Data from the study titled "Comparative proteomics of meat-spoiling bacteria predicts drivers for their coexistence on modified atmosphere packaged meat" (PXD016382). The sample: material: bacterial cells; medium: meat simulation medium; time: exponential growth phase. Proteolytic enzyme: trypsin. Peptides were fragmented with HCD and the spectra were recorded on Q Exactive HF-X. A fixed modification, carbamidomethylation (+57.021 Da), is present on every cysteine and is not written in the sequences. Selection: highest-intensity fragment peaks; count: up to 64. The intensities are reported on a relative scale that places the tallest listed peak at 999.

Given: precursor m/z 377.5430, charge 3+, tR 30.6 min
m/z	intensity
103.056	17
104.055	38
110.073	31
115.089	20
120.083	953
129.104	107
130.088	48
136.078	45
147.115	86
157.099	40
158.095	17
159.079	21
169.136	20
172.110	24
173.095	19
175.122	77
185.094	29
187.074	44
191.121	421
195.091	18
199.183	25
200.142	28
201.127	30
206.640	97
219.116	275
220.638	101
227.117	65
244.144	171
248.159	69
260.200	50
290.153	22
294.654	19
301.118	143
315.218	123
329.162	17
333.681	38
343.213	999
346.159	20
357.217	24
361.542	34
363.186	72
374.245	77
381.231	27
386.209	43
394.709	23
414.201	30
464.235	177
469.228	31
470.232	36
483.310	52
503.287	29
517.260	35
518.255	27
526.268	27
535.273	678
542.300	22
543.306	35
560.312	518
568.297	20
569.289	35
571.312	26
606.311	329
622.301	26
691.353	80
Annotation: 104.055 imm(M) | 129.104 y1-H2O | 130.088 y1-NH3 | 147.115 y1 | 172.110 b3²⁺ | 220.638 b4²⁺ | 227.117 b2-NH3 | 244.144 b2 | 260.200 y2 | 301.118 int. GEN | 315.218 a3 | 343.213 b3 | 357.217 y3-NH3 | 374.245 y3 | 394.709 y7²⁺ | 414.201 int. GENL | 503.287 y4 | 542.300 y5-H2O | 560.312 y5 | 571.312 b5 | 691.353 y6
Candidate: SRVPMGENLK [0.99]
Mods: none; Elemental formula: C47H83N15O15S; Share of listed intensity explained: 40%; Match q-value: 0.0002; Source protein: 2,3-bisphosphoglycerate-dependent phosphoglycerate mutase (gpmA, A0AAW9K2P9); Position in protein: 143-152; Order taken from the database: S1-R2
Another precursor seems to contribute: FAATGMR (2+), giving 175.122 y1 | 219.116 b2 | 290.153 b3 | 363.186 y3 | 464.235 y4 | 535.273 y5 | 606.311 y6